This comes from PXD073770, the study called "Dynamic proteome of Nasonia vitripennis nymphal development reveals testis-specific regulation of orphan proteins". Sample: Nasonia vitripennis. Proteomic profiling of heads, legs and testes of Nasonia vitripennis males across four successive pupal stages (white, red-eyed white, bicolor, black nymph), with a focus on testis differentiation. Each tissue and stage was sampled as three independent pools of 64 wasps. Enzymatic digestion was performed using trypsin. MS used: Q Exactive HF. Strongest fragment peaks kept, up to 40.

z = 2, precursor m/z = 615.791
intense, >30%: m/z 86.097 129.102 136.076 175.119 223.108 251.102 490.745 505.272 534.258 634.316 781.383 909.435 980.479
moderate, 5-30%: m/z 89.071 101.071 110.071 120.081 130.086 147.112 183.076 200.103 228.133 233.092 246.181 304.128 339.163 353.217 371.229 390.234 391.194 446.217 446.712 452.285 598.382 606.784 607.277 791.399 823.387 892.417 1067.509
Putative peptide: YSAQFESKDR
Match confidence: confident, 99%
Calculated mass: 1229.5677 Da; Cleavages seen: 7 of 9; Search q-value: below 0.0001; Source protein: Eukaryotic translation initiation factor 3 subunit B (A0A7M7GFP2); Residues: 620-629; Organism: Nasonia vitripennis; Measured neutral mass: 1229.567 Da; Residues the ladder does not order: S7-D9
Interpreted peaks: 101.07 imm. Q, 120.08 imm. F, 136.08 imm. Y, 175.12 y1, 200.10 internal AQ, 223.11 a2, 233.09 b2-H2O, 251.10 b2, 304.13 b3-H2O, 391.19 y6 2+, 446.22 y7-H2O 2+, 446.71 y7-NH3 2+, 490.75 y8 2+, 505.27 y4, 534.26 y9 2+, 606.78 p-H2O 2+, 607.28 p-NH3 2+, 634.32 y5, 781.38 y6, 892.42 y7-NH3, 909.44 y7, 980.48 y8, 1067.51 y9